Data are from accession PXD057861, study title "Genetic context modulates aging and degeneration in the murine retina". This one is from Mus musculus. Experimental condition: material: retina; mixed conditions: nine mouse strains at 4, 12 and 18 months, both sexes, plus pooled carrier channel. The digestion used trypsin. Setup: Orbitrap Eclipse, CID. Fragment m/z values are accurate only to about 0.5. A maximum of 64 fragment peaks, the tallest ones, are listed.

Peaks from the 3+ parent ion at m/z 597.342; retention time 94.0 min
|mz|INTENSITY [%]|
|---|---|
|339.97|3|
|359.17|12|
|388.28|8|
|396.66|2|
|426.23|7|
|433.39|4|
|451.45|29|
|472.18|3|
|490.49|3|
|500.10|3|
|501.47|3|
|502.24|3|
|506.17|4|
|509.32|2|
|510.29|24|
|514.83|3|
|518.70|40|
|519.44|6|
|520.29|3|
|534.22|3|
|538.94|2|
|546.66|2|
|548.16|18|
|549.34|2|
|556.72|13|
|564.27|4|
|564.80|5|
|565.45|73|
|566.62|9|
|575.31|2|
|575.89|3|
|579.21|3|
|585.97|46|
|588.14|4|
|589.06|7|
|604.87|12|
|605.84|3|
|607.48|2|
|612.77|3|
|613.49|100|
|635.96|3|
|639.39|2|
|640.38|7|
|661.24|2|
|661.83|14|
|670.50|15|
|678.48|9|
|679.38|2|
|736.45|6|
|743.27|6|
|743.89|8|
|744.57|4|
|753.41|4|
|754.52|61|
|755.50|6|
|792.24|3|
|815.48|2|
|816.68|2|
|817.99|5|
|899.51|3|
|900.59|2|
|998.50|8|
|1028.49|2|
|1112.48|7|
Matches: {"[TMTpro]-QSSFPFNLNK[TMTpro]": 0.99}
Backbone bonds with an ion: 7 of 9; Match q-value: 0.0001; Taxon: Mus musculus; Neutral mass: 1789.004 Da; Residues whose order the peaks leave open: Q1-S2, P5-F6
Interpreted peaks: 451.45: y1+, 565.45: y2+, 678.48: y3+, 518.70: y6++, 635.96: y8++, 607.48: b3+, 754.52: b4+, 998.50: b6+, 1112.48: b7+, 556.72: b7++, 613.49: b8++, 736.45: b4-H2O+, 661.83: b9-H2O++ or b9-NH3++, 670.50: b9++ or y9-H2O++, 566.62: y2+ 13C, 679.38: y3+ 13C, 755.50: b4+ 13C